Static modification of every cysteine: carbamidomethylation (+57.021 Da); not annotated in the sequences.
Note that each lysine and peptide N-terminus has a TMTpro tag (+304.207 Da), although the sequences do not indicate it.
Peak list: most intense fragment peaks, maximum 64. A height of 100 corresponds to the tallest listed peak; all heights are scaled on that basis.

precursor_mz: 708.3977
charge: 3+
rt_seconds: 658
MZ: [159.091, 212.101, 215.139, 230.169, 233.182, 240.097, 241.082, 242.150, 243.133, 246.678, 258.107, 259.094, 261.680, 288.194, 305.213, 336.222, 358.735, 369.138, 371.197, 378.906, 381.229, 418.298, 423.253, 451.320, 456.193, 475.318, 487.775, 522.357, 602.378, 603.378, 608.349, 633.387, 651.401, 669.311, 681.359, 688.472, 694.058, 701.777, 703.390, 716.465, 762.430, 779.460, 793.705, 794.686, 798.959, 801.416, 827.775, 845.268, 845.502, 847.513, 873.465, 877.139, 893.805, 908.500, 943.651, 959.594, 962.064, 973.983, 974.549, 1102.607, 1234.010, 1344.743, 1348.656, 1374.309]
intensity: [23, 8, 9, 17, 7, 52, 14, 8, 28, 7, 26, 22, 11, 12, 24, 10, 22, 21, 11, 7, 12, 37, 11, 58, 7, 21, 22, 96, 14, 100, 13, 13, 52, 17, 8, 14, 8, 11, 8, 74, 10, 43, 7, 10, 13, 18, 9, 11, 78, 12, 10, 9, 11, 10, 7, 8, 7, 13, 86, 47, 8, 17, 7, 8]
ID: IGQLEEQLEQEAK (confidence 0.99)
Modifications: only the fixed ones; Formula: C80[13C]14H157N19[15N]4O31; Theoretical neutral mass: 2122.1767 Da; Precursor mass error: -2.6 ppm; Share of listed intensity explained: 69%; Backbone bonds with an ion: 12 of 12; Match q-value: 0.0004; From protein: Myosin-10 (MYH10, P35580); Residues: 1823-1835; Taxon: Homo sapiens; Order not shown by the fragments: none
Peak identities:
215.139 → internal LE-CO
240.097 → internal EQ-H2O
241.082 → internal EE-H2O
242.150 → internal QL
243.133 → internal LE
258.107 → internal EQ
259.094 → internal EE
261.680 → y2++
305.213 → whole tag
381.229 → y4-H2O++
418.298 → b1
451.320 → y1
475.318 → b2
522.357 → y2
603.378 → b3
633.387 → y3-H2O
651.401 → y3
688.472 → a4
716.465 → b4
762.430 → y4-NH3
779.460 → y4
845.502 → b5
908.500 → y5
974.549 → b6
1102.607 → b7
1344.743 → b9

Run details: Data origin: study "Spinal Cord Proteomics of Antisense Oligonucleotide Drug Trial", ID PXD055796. The sample was sourced from Homo sapiens. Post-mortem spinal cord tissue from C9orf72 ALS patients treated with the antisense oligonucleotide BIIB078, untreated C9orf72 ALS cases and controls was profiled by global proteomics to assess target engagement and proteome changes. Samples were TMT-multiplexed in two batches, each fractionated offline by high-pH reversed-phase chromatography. Sample conditions: run type: fraction series; material: spinal cord tissue; extract: high-pH reversed-phase peptide fraction; fraction: 56. Proteins were proteolysed with trypsin. The fragmentation method was HCD, and the measurements were made on Orbitrap Astral.